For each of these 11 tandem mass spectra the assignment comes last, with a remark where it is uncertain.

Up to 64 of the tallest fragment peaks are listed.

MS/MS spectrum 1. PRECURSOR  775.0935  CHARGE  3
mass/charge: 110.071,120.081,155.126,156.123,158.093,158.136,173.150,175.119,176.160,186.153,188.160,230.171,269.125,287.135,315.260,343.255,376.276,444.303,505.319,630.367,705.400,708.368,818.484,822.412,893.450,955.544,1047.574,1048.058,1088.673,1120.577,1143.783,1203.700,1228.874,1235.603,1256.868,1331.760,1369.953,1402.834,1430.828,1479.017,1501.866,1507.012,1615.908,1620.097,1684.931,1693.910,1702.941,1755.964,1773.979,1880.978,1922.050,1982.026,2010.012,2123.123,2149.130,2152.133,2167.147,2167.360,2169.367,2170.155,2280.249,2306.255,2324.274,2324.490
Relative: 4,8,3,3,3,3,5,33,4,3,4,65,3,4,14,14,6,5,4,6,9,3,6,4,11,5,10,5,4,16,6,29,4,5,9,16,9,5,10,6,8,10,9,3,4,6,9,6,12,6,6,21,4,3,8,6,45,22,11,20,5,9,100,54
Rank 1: (tmt)-ITGETK(tmt)DQVANSAFVER (prob. 99%)
Modified residues: a TMT 6/10/11-plex tag on the N-terminus and a TMT 6/10/11-plex tag on K6
Monoisotopic mass: 2322.2585 Da
Error: +0.1 ppm
Intensity explained: 41%
Cleavages seen: 12 of 16
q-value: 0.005
Source protein: Heat shock protein HSP 90-alpha (HSP90AA1, P07900)
Ion assignments:
120.081 → imm F
158.093 → y1-NH3
175.119 → y1
230.171 → intact tag
287.135 → y2-NH3
315.260 → a1
343.255 → b1
444.303 → b2
630.367 → b4
708.368 → y6
822.412 → y7
893.450 → y8
1088.673 → b6
1120.577 → y10
1203.700 → b7
1235.603 → y11
1331.760 → b8
1402.834 → a9
1430.828 → b9
1501.866 → b10
1615.908 → b11
1684.931 → b12-H2O
1693.910 → y13
1702.941 → b12
1755.964 → b13-H2O
1773.979 → b13

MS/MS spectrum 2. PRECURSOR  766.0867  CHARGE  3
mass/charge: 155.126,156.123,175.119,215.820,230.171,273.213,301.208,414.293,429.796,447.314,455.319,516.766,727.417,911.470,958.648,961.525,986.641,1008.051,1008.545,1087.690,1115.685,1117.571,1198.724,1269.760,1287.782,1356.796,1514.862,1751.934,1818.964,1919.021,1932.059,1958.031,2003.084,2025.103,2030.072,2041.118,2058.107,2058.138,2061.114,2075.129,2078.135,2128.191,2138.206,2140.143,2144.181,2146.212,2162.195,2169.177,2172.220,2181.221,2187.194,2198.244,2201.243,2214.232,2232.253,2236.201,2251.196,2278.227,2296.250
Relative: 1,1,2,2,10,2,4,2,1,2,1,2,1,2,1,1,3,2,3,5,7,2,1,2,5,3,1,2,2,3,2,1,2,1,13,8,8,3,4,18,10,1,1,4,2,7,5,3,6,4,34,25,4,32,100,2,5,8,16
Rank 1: (tmt)-ALSK(tmt)QEM(ox)ASASSSQR(me2)GR (prob. 35%)
Ion assignments:
175.119 → y1
230.171 → intact tag
273.213 → a1
301.208 → b1
414.293 → b2
429.796 → b4++
958.648 → a5
986.641 → b5
1087.690 → a6
1115.685 → b6
1117.571 → y11-CH4SO
1198.724 → b7-CH4SO
1269.760 → b8-CH4SO
1356.796 → b9-CH4SO
1514.862 → b11-CH4SO
1818.964 → y15-CH4SO
1932.059 → y16-CH4SO
2058.138 → b16-CH4SO
2296.250 → p

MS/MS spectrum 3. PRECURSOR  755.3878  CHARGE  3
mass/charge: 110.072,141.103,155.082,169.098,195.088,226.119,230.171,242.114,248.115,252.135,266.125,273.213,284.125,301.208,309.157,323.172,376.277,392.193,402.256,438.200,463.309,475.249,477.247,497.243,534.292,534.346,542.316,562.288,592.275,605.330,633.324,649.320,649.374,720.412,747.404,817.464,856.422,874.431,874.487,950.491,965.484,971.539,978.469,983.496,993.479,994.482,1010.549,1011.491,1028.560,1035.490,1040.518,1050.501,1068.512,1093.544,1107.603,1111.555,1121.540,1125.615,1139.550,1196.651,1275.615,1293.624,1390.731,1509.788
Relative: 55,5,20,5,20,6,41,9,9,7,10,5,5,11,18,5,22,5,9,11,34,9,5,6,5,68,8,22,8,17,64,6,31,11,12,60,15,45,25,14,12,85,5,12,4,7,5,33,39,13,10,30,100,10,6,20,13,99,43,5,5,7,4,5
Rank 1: (tmt)-ATC(cam)AP(ox)QHGAPGPGPADASK(tmt) (prob. 75%)
Ion assignments:
110.072 → imm H
141.103 → internal-AP-CO
155.082 → internal-PG
169.098 → internal-AP
195.088 → internal-HG
226.119 → internal-GAP
230.171 → intact tag
242.114 → internal-P(ox)Q
252.135 → internal-PGP
266.125 → internal-QH
273.213 → a1
284.125 → internal-PAD
301.208 → b1
309.157 → internal-PGPG
323.172 → internal-APGP
376.277 → y1
402.256 → b2
438.200 → internal-PGPAD
463.309 → y2
477.247 → internal-PGPGPA
497.243 → b7-H2O++
534.292 → a3
534.346 → y3
562.288 → b3
605.330 → a4
633.324 → b4
649.374 → y4
720.412 → y5
817.464 → y6
856.422 → b6-H2O
874.431 → b6
874.487 → y7
971.539 → y8
983.496 → a7
993.479 → b7-H2O
1010.549 → y9-H2O
1011.491 → b7
1028.560 → y9
1040.518 → a8
1050.501 → b8-H2O
1068.512 → b8
1107.603 → y10-H2O
1111.555 → a9
1121.540 → b9-H2O
1125.615 → y10
1139.550 → b9
1196.651 → y11
1275.615 → b11-H2O
1293.624 → b11
1390.731 → y13

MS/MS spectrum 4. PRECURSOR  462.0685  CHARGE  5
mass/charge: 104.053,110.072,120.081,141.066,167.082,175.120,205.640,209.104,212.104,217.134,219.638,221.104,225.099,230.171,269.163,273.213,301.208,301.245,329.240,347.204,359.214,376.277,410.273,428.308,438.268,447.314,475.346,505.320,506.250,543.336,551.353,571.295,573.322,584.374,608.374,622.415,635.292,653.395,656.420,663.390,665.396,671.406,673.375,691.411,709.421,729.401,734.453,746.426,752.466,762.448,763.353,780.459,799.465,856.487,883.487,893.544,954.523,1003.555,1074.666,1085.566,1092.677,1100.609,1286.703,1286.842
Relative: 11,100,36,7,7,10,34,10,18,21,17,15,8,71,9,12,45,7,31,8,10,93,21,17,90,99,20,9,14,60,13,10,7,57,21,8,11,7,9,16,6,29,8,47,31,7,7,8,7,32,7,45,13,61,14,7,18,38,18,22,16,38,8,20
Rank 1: AHLGTALK(tmt)ANPFGGASHAK(tmt) (prob. 99%)
Modified residues: a TMT 6/10/11-plex tag on K8 and a TMT 6/10/11-plex tag on K19
Monoisotopic mass: 2305.3061 Da
Error: +0.0 ppm
Intensity explained: 44%
Cleavages seen: 10 of 18
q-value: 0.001
Source protein: Small ribosomal subunit protein uS12 (RPS23, P62266)
Ion assignments:
110.072 → imm H
120.081 → imm F
209.104 → b2
230.171 → intact tag
376.277 → y1
447.314 → y2
584.374 → y3
653.395 → y4-H2O
671.406 → y4
799.465 → y6
856.487 → y7
1003.555 → y8
1074.666 → b9-H2O
1092.677 → b9
1100.609 → y9

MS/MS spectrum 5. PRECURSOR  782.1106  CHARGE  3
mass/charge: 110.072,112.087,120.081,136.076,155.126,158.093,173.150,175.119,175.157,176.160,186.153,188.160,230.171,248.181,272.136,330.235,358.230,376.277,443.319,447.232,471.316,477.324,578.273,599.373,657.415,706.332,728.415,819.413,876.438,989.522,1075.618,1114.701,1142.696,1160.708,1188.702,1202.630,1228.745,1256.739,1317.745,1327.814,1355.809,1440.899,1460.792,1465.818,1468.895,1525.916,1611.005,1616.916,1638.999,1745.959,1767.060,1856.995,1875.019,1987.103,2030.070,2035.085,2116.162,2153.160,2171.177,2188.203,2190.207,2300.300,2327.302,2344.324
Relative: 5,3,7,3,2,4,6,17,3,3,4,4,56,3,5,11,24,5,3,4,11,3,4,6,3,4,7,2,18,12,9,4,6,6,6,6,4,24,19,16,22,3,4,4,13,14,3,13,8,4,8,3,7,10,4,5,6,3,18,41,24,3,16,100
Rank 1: (tmt)-QLQEGK(tmt)NVIGLQMGTNR (prob. 99%)
Modified residues: a TMT 6/10/11-plex tag on the N-terminus and a TMT 6/10/11-plex tag on K6
Monoisotopic mass: 2343.3098 Da
Error: +0.1 ppm
Intensity explained: 67%
Cleavages seen: 13 of 16
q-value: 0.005
Source protein: Transgelin-2 (TAGLN2, P37802)
Ion assignments:
112.087 → imm R-NH3
158.093 → y1-NH3
175.119 → y1
230.171 → intact tag
272.136 → y2-NH3
330.235 → a1
358.230 → b1
443.319 → a2
447.232 → y4
471.316 → b2
578.273 → y5
599.373 → b3
706.332 → y6
728.415 → b4
819.413 → y7
876.438 → y8
989.522 → y9
1114.701 → a6
1142.696 → b6
1202.630 → y11
1228.745 → a7
1256.739 → b7
1327.814 → a8
1355.809 → b8
1440.899 → a9
1468.895 → b9
1525.916 → b10
1611.005 → a11
1616.916 → y13
1638.999 → b11
1745.959 → y14
1767.060 → b12
1856.995 → y15-NH3
1987.103 → y16
2344.324 → p

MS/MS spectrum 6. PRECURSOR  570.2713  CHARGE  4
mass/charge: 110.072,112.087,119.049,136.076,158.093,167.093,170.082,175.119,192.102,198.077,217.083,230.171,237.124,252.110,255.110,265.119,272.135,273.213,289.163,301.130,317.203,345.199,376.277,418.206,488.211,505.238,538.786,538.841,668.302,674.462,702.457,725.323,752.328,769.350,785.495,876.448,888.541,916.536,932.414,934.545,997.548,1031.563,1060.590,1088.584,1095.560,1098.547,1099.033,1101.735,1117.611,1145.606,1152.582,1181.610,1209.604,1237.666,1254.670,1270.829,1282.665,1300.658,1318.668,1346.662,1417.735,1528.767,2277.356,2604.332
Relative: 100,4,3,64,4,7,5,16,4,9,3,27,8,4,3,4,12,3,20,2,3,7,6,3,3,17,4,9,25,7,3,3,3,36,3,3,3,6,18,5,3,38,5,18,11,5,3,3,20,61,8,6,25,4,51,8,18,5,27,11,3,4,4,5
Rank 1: (tmt)-DK(tmt)M(ox)MN(deam)GGHYTYSENR (prob. 55%) / (tmt)-DK(tmt)MM(ox)N(deam)GGHYTYSENR (prob. 40%)
Source protein: Parkinson disease protein 7 (PARK7, Q99497)
Ion assignments, taking the likeliest candidate:
110.072 → imm H
112.087 → imm R-NH3
136.076 → imm Y
158.093 → y1-NH3
175.119 → y1
217.083 → internal-SE
230.171 → intact tag
237.124 → internal-YT-CO
252.110 → internal-GGH
265.119 → internal-YT
272.135 → y2-NH3
289.163 → y2
301.130 → internal-HY
317.203 → a1
345.199 → b1
418.206 → y3
488.211 → y4-NH3
505.238 → y4
668.302 → y5
674.462 → a2
702.457 → b2
752.328 → y6-NH3
769.350 → y6
785.495 → b3-CH4SO
916.536 → b4-CH4SO
932.414 → y7
1031.563 → b5-CH4SO
1088.584 → b6-CH4SO
1095.560 → b5
1145.606 → b7-CH4SO
1152.582 → b6
1181.610 → a7
1209.604 → b7
1282.665 → b8-CH4SO
1318.668 → a8
1346.662 → b8

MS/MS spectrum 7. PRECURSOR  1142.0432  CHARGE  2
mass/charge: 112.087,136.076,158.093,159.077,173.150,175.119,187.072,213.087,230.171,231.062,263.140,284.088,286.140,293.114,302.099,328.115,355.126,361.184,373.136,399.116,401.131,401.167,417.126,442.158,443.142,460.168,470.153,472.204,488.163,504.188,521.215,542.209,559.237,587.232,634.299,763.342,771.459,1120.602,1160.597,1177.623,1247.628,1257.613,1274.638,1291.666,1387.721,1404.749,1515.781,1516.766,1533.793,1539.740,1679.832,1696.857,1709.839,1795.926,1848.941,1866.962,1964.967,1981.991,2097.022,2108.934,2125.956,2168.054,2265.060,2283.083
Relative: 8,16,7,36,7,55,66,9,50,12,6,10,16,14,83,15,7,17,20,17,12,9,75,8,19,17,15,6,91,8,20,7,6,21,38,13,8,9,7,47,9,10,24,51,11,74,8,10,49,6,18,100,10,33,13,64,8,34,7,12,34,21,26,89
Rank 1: DADDAVYELNGK(tmt)ELC(cam)GER (prob. 99%)
Modified residues: a TMT 6/10/11-plex tag on K12 and carbamidomethylation on C15
Monoisotopic mass: 2282.0688 Da
Error: +1.3 ppm
Intensity explained: 87%
Cleavages seen: 16 of 17
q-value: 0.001
Source protein: Serine/arginine-rich splicing factor 6 (SRSF6, Q13247)
Ion assignments:
112.087 → imm R-NH3
136.076 → imm Y
158.093 → y1-NH3
159.077 → a2
175.119 → y1
187.072 → b2
230.171 → intact tag
231.062 → internal-DD
263.140 → internal-VY
284.088 → b3-H2O
286.140 → internal-DAV
293.114 → internal-YE
302.099 → b3
361.184 → y3
373.136 → internal-ADDA
399.116 → b4-H2O
401.167 → internal-DDAV
417.126 → b4
460.168 → a5
470.153 → b5-H2O
488.163 → b5
504.188 → y4-NH3
521.215 → y4
559.237 → a6
587.232 → b6
634.299 → y5
763.342 → y6
1120.602 → y7
1160.597 → y8-NH3
1177.623 → y8
1274.638 → y9-NH3
1291.666 → y9
1387.721 → y10-NH3
1404.749 → y10
1515.781 → y11-H2O
1516.766 → y11-NH3
1533.793 → y11
1679.832 → y12-NH3
1696.857 → y12
1795.926 → y13
1848.941 → y14-H2O
1866.962 → y14
1964.967 → y15-NH3
1981.991 → y15
2097.022 → y16
2168.054 → y17
2283.083 → p

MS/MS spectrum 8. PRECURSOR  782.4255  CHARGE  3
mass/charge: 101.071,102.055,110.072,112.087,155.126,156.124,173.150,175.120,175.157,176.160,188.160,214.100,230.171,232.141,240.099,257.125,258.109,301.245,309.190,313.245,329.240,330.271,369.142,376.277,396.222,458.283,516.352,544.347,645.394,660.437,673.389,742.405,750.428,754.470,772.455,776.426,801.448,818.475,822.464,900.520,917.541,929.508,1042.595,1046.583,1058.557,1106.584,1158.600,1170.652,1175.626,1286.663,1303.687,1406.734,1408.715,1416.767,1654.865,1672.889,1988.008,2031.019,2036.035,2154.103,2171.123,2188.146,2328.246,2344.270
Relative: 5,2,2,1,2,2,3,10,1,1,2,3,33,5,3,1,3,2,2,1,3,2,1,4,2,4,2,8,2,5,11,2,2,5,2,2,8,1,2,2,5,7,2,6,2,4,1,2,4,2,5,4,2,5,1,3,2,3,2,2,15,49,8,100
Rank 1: K(tmt)WEQQLQEEQEQK(tmt)R (prob. 90%) / (tmt)-KWEQQLQEEQEQK(tmt)R (prob. 5%)
Modified residues: a TMT 6/10/11-plex tag on K1 and a TMT 6/10/11-plex tag on K13
Monoisotopic mass: 2344.2541 Da
Error: +0.2 ppm
Intensity explained: 36%
Cleavages seen: 11 of 13
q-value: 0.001
Source protein: LIM domain only protein 7 (LMO7, Q8WWI1)
Ion assignments, taking the likeliest candidate:
101.071 → imm Q
102.055 → imm E
112.087 → imm R-NH3
175.120 → y1
230.171 → intact tag
330.271 → a1
516.352 → a2
544.347 → b2
645.394 → a3
660.437 → y3
673.389 → b3
772.455 → y4-NH3
776.426 → p-H2O+++
801.448 → b4
900.520 → y5-NH3
917.541 → y5
929.508 → b5
1042.595 → b6
1046.583 → y6
1158.600 → y7-NH3
1170.652 → b7
1175.626 → y7
1286.663 → y8-NH3
1303.687 → y8
1416.767 → y9
1654.865 → y11-H2O
1672.889 → y11
1988.008 → y13

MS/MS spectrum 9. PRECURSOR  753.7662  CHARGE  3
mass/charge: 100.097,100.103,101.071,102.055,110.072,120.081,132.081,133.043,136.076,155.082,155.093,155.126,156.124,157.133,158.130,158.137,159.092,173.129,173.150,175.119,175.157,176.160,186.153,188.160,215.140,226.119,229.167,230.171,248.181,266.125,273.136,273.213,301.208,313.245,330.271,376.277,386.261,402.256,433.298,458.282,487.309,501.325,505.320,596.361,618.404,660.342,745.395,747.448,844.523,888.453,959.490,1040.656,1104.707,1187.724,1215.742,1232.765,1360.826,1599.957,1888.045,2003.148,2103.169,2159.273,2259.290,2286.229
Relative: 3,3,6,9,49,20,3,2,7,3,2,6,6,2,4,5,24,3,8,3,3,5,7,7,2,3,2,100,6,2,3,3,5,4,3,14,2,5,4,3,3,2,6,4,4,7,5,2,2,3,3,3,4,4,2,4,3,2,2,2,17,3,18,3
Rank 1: (tmt)-K(succ)SDVEAIFSK(tmt)YGK(tmt) (prob. 75%)
Ion assignments:
102.055 → imm E
120.081 → imm F
136.076 → imm Y
230.171 → intact tag
376.277 → y1
433.298 → y2
458.282 → b1
596.361 → y3
660.342 → b3
888.453 → b5
959.490 → b6
1040.656 → y5
1187.724 → y6
1599.957 → y10
2259.290 → p

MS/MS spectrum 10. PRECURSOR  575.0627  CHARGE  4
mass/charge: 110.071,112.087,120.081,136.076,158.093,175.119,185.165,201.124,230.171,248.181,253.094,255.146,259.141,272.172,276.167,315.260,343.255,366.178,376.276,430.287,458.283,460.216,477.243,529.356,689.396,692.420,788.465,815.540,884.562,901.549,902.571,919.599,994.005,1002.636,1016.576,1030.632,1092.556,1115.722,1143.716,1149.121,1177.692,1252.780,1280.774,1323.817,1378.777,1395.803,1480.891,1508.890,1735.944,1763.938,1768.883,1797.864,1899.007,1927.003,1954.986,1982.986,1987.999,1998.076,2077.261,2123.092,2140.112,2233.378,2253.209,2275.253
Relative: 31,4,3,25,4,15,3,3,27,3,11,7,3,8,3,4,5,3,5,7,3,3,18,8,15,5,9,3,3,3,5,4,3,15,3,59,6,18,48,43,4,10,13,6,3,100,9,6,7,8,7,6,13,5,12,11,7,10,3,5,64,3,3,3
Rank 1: (tmt)-ISVYYNEATGGK(tmt)YVPR + a sodium ion in place of a proton (+21.982 Da) (site open) (prob. 90%)
Source protein: Tubulin beta chain (TUBB, P07437)
Ion assignments:
112.087 → imm R-NH3
136.076 → imm Y
158.093 → y1-NH3
175.119 → y1
230.171 → intact tag
255.146 → y2-NH3
259.141 → y4-NH3++
272.172 → y2
315.260 → a1
343.255 → b1
430.287 → b2
529.356 → b3
692.420 → b4
1149.121 → p++
1177.692 → y9
1735.944 → a12
1763.938 → b12
1768.883 → y13
1899.007 → a13
1927.003 → b13
1954.986 → y15

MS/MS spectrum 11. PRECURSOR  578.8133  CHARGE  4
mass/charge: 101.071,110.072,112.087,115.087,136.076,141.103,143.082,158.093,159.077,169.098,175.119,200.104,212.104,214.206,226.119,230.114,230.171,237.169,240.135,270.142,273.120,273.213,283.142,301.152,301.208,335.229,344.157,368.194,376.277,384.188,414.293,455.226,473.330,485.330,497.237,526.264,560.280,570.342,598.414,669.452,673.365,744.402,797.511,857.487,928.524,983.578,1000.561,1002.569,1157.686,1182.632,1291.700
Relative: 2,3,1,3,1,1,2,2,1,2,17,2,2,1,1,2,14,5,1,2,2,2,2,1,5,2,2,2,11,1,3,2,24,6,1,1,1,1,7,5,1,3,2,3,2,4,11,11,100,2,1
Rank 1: AASAATAAPTATPAAQESGTIPK(tmt) (prob. 60%)
Ion assignments:
101.071 → imm Q
115.087 → a2
143.082 → b2
212.104 → b3-H2O
230.114 → b3
230.171 → intact tag
237.169 → y2++
240.135 → internal-AAP
283.142 → b4-H2O
301.152 → b4
335.229 → y4-H2O++
368.194 → internal-PAAQ
376.277 → y1
455.226 → b6-H2O
473.330 → y2
497.237 → internal-PAAQE
526.264 → b7-H2O
669.452 → y4-H2O

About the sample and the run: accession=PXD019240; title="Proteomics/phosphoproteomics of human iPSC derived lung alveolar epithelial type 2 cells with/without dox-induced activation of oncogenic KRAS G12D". organism=Homo sapiens. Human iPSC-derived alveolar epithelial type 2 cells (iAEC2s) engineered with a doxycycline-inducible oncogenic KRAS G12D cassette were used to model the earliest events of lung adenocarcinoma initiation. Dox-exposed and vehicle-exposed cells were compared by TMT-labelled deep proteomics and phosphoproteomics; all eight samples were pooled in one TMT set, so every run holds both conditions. The protease used was trypsin. Spectra were acquired on Q Exactive HF-X. Charge deconvolution was applied to those fragments whose charge was readable.